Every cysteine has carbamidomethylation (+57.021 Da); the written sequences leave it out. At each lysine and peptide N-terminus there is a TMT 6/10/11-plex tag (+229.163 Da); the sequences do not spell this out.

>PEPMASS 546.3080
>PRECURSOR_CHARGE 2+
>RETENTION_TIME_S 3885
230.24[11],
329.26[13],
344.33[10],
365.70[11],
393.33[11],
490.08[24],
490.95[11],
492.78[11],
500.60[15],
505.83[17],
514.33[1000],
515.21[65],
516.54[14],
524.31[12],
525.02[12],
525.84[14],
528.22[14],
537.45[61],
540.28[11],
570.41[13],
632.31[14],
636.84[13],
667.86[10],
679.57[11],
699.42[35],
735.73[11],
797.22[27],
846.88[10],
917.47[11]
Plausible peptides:
* NILEM(ox)AR (confidence 90%)
Modifications: oxidation on M5; Chemical formula: C43[13C]4H83N12[15N]O14S; Theoretical neutral mass: 1090.6008 Da; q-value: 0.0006; Protein: Nucleolar protein 56 (PAPYR_10545, A0ABQ8UBD6); Measured neutral mass: 1090.601 Da; Order not shown by the fragments: N1-E4, M5-R7
Peaks accounted for: p-H2O 2+ 537.45, b4 699.42

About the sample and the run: The sample was obtained from Paratrimastix pyriformis. Recorded for this sample: material: cells; tmt channels: differential centrifugation subcellular fractions (LOPIT). The peptides come from proteins digested with trypsin. The spectra come from Orbitrap Fusion, and fragmentation was by CID. The fragment scans are low resolution (about ±0.5 m/z).